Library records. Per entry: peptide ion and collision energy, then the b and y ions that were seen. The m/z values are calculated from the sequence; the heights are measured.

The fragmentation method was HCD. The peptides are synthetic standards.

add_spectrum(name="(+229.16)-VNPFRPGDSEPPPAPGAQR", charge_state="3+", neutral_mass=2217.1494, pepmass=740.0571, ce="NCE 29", moz=np.array([175.119,264.648,329.239,348.693,397.219,422.256,443.282,445.746,528.289,556.806,599.326,600.322,664.843,687.403,696.379,713.370,761.896,793.432,810.423,839.918,843.504,845.941,888.445,890.484,922.978,945.466,958.497,1019.527,1022.526,1106.559,1112.605,1328.680,1375.660]), height=np.array([18,1,16,3,16,18,19,24,13,100,3,6,90,14,20,24,11,23,3,1,1,23,11,94,6,22,6,5,8,53,3,11,13]), ann=["y1","y5++","b1","y7++","y8++","b5++","b2","y9++","y5","b8++","y6","b9++","b10++","b4","y7","b11++","b12++","y8","b13++","y16++","b5","b14++","y17++","y9","b16++","y18++","b17++","y10","b18++","y11","b8","b10","y14"])

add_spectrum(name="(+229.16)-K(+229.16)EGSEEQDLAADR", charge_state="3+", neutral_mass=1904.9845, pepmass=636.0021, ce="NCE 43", moz=np.array([175.119,290.146,294.218,358.739,361.183,387.250,430.766,432.220,495.287,545.304,559.808,587.428,623.838,660.331,681.351,716.471,737.893,773.412,788.390,860.524,866.444,917.432,989.567,1046.475,1118.609,1133.507,1190.528,1319.571,1361.695]), height=np.array([100,6,7,15,7,9,12,15,28,65,24,4,14,10,94,1,8,3,9,1,6,6,1,2,1,3,7,4,1]), ann=["y1","y2","b1++","b2++","y3","b3++","b4++","y4","b5++","y5","b6++","b1","b7++","y6","b8++","b2","b9++","b10++","y7","b4","b12++","y8","b5","y9","b6","y10","y11","y12","b8"])

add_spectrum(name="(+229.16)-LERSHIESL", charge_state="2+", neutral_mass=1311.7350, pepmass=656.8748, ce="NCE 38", moz=np.array([110.071,132.102,219.134,343.254,348.177,358.219,426.748,472.297,483.290,547.811,591.327,598.320,628.398,715.430,841.453,852.489,970.495,1094.616]), height=np.array([40,7,13,11,2,7,56,9,32,100,32,6,8,6,11,14,9,4]), ann=["immonium H","y1","y2","b1","y3","b4++","b5++","b2","b6++","b7++","b8++","y5","b3","b4","y7","b5","y8","b7"])

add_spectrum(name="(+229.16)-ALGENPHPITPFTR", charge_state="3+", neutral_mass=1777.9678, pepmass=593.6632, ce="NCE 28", moz=np.array([175.119,414.291,416.240,471.313,474.759,484.769,520.288,523.285,533.296,579.827,590.317,600.355,621.336,630.351,714.398,734.420,752.411,811.451,831.472,948.510,968.531]), height=np.array([4,4,16,2,57,6,8,2,8,6,4,18,14,6,63,6,2,4,100,6,2]), ann=["y1","b2","y7++","b3","b7++","y8++","y4","b8++","y9++","b9++","y10++","b4","y5","b10++","b5","y6","b12++","b6","y7","b7","y8"])

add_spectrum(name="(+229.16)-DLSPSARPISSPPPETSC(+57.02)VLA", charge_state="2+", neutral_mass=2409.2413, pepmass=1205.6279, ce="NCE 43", moz=np.array([203.139,345.197,458.281,545.313,627.356,642.366,670.872,719.399,729.398,767.925,800.435,816.451,880.973,931.497,956.536,973.466,975.013,1055.028,1070.519,1340.737]), height=np.array([5,100,36,50,7,3,15,16,11,20,10,4,24,7,5,6,4,4,6,11]), ann=["y2","b1","b2","b3","b10++","b4","b11++","b12++","b5","b13++","b6","b14++","b15++","b16++","b7","y9","b17++","b18++","y10","b11"])

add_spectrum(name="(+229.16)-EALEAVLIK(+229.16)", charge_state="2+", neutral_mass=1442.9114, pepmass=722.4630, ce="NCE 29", moz=np.array([359.213,376.276,430.250,489.360,543.334,602.444,672.377,701.512,743.414,772.549,842.482,901.592,955.566,1014.676,1068.650,1085.713]), height=np.array([50,85,48,62,51,100,67,41,53,60,96,57,74,32,45,49]), ann=["b1","y1","b2","y2","b3","y3","b4","y4","b5","y5","b6","y6","b7","y7","b8","y8"])

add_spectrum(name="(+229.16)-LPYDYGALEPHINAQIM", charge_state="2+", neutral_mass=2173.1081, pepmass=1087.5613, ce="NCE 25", moz=np.array([343.254,391.201,462.238,576.281,603.370,689.365,718.397,743.382,799.924,826.424,856.946,881.461,892.464,916.438,923.477,938.482,956.494,1009.519,1013.036,1052.519,1122.603,1165.603,1251.646,1348.699,1456.725,1485.758,1598.842,1831.868]), height=np.array([58,2,3,3,3,5,32,53,42,3,45,5,43,6,51,3,100,7,87,6,10,2,41,1,4,3,1,1]), ann=["b1","y3","y4","y5","b3","y6","b4","b11++","b12++","y7","b13++","b5","b14++","y16++","y8","b6","b15++","b7","b16++","y9","b8","y10","b9","b10","y13","b11","b12","y16"])

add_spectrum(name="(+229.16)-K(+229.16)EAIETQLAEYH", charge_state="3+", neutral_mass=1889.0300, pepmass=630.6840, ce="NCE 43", moz=np.array([156.077,294.218,319.140,358.739,394.258,448.183,450.800,515.321,565.845,587.428,629.874,686.416,716.471,787.508,900.592,1029.635,1130.682,1258.741]), height=np.array([100,3,11,17,23,1,16,32,19,3,22,3,4,5,3,3,2,1]), ann=["y1","b1++","y2","b2++","b3++","y3","b4++","b5++","b6++","b1","b7++","b8++","b2","b3","b4","b5","b6","b7"])

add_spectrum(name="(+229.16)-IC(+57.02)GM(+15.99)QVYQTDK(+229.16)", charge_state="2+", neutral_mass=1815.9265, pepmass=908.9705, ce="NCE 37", moz=np.array([343.254,376.276,491.303,503.285,560.306,592.350,707.342,720.409,835.400,883.472,934.469,982.541,1097.532,1110.599,1441.665]), height=np.array([40,100,20,20,13,30,7,32,11,54,11,22,5,16,8]), ann=["b1","y1","y2","b2","b3","y3","b4","y4","b5","y5","b6","y6","b7","y7","b10"])

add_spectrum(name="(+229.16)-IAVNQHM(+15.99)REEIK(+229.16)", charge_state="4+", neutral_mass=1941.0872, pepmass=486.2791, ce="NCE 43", moz=np.array([343.254,376.276,414.291,446.764,452.277,489.360,513.360,525.794,594.324,627.403,747.445,755.461]), height=np.array([50,40,100,1,11,14,31,2,2,16,5,4]), ann=["b1","y1","b2","b6++","y5++","y2","b3","y6++","y7++","b4","y4","b5"])

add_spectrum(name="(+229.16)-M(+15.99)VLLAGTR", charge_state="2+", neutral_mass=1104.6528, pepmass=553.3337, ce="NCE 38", moz=np.array([175.119,333.188,365.235,377.206,404.225,476.274,517.309,589.358,630.393,702.442,729.462,773.479,830.501]), height=np.array([100,12,18,22,18,16,21,22,34,19,53,11,10]), ann=["y1","y3","y7++","b1","y4","b2","y5","b3","y6","b4","y7","b5","b6"])

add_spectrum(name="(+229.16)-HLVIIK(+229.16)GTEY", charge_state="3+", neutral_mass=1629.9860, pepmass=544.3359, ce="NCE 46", moz=np.array([182.081,184.118,240.660,290.194,367.229,480.313,579.382,581.907,692.466,805.550,826.451,939.535,1052.619]), height=np.array([12,4,3,2,100,88,54,2,12,3,7,3,1]), ann=["y1","b1++","b2++","b3++","b1","b2","b3","b6++","b4","b5","y5","y6","y7"])